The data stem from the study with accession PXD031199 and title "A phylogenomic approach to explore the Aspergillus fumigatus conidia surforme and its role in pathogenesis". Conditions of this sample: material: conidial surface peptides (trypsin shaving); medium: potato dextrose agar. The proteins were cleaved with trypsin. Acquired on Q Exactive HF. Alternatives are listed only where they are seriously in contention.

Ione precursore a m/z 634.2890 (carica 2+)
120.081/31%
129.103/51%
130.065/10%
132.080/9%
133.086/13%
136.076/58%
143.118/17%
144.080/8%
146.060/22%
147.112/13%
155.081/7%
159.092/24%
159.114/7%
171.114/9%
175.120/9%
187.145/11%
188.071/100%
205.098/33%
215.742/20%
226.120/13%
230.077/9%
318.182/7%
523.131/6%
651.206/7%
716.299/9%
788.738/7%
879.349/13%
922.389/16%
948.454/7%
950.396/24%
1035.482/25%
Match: DNTDRNYAIW
How sure: high, 99%
Close rivals: -
Modified residues: none; Formula: C55H78N16O19; Monoisotopic mass: 1266.5629 Da; Matched intensity: 28%; Backbone bonds with an ion: 4 of 9
Ions assigned: 136.08 (imm(Y)), 159.09 (imm(W)), 205.10 (y1), 230.08 (b2), 318.18 (y2), 716.30 (b6), 950.40 (b8)